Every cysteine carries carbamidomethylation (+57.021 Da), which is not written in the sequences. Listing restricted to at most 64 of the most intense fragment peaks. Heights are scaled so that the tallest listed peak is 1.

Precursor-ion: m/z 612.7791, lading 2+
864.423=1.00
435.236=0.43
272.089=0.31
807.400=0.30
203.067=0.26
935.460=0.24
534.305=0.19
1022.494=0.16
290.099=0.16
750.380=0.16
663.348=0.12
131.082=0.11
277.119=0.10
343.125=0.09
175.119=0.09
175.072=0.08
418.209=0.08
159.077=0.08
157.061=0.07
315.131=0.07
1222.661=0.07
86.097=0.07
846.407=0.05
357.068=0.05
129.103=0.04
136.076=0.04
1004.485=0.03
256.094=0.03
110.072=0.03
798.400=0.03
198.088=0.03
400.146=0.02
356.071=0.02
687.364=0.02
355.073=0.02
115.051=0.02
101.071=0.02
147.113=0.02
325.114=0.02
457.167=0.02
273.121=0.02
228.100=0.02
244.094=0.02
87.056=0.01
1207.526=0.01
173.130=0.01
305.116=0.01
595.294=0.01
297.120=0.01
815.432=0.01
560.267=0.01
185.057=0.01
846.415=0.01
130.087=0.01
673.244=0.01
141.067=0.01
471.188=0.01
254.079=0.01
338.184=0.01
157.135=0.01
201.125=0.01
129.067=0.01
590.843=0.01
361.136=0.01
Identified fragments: y1+ +R at 175.119, y2+ +Y at 338.184, y3+ +P at 435.236, y4+ +V at 534.305, y5+ +E at 663.348, y6+ +S at 750.380, y7+ +G at 807.400, y8+ +G at 864.423, y9+ +A at 935.460, y10+ +S at 1022.494, b2+ +SD at 203.067, b3+ +S at 290.099, b4+ +A at 361.136, y3-NH3+ at 418.209, y8-H2O+ at 846.407, y10-H2O+ at 1004.485, b2-H2O+ at 185.057, b3-H2O+ at 272.089, b4-H2O+ at 343.125, b5-H2O+ at 400.146, b6-H2O+ at 457.167, b8-H2O+ at 673.244, a2+ at 175.072, int. GG-CO at 87.056, int. AG-CO at 101.071, int. GG at 115.051, int. AG at 129.067, int. SA-CO at 131.082, int. SA-H2O at 141.067, int. SA at 159.077, int. SAGG at 273.121, immonium Y at 136.076
Rank 1: SDSAGGSEVPYR
Estimated probability: 99%
Alternatives: nothing close
PTMs: none
Share of listed intensity explained: 82%
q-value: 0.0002
From protein: DNA-binding protein (HWQ14_15945, A0A7H8UGW8)
Taxon: Enterobacter cloacae
Order not shown by the fragments: S1-D2

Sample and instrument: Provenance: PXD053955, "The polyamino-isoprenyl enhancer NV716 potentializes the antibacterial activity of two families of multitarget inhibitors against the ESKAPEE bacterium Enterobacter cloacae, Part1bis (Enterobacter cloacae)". The sample is from Enterobacter cloacae. Enzymatic digestion was performed using trypsin. The instrument in this experiment was Q Exactive Plus. Note that fragments of known charge are reported as if singly charged.